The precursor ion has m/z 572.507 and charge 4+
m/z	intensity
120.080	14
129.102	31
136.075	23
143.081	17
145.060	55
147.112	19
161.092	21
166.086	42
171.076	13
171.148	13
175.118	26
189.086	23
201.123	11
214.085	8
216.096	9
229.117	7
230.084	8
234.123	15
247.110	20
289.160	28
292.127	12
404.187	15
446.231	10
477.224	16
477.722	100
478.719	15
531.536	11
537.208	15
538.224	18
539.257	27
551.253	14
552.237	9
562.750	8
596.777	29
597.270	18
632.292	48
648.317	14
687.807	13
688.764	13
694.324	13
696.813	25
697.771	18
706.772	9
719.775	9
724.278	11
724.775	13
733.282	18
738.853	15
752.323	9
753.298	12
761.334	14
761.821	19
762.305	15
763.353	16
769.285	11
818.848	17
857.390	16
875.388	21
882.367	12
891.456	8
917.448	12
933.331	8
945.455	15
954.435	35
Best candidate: VM(ox)YQLDEEADADKDTEKDR 0.99
Mods: oxidation on M2
Calculated monoisotopic mass: 2285.9958 Da
Bond coverage: 11 of 18
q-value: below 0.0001
Source protein: Eukaryotic translation initiation factor 3 subunit G (eif-3.G, Q19706)
Residues: 144-162
Protein's organism: Caenorhabditis elegans
Neutral mass: 2285.999 Da
Residues the ladder does not order: V1-M2, Y3-Q4, A11-D12, D14-D18
Peak labels: 175.118 = y1, 763.353 = y6, 891.456 = y7, 446.231 = y7^2, 539.257 = y9^2, 596.777 = y10^2, 632.292 = y11^2, 696.813 = y12^2, 761.334 = y13^2, 818.848 = y14^2, 875.388 = y15^2, 247.110 = b2, 538.224 = b4, 687.807 = y12-H2O^2, 752.323 = y13-H2O^2, 136.075 = imm(Y)

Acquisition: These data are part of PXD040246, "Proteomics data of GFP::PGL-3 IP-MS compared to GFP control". The sample under study is from Caenorhabditis elegans. The sample: material: embryos; treatment: heat stress (26 °C); extract: GFP-Trap immunoprecipitation. The enzyme used for digestion was trypsin. Acquisition: HCD on Orbitrap Exploris 480.